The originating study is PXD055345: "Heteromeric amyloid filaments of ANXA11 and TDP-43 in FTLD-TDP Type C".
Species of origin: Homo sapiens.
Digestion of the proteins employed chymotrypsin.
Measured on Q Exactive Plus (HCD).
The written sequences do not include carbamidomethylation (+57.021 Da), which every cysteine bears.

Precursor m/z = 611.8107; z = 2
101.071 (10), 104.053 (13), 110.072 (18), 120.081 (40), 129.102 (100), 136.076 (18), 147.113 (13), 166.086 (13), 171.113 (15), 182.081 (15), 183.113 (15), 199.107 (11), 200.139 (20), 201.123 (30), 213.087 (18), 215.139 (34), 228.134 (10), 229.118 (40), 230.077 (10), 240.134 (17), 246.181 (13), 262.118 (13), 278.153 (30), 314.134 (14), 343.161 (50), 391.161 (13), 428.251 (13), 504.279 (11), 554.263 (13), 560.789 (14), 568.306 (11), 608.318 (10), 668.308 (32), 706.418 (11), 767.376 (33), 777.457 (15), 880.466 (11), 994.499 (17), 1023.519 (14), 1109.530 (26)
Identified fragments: {"y2 +KM": 278.153, "y4 +FE": 554.263, "y5 +N": 668.308, "y6 +V": 767.376, "y7 +L": 880.466, "y8 +N": 994.499, "y9 +D": 1109.530, "b2 +ID": 229.118, "b3 +N": 343.161, "a2": 201.123, "NL-28 internal": 200.139, "NL internal": 228.134, "DN internal": 230.077, "NF internal": 262.118, "NFE internal": 391.161, "imm M": 104.053, "imm F": 120.081}
Likeliest peptide: IDNLVNFEKM
Match probability: 99%
Mods: none
Calculated monoisotopic mass: 1221.6064 Da
Error: +0.4 ppm
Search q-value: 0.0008
Taxon: Homo sapiens
Residues whose order the peaks leave open: F7-E8, K9-M10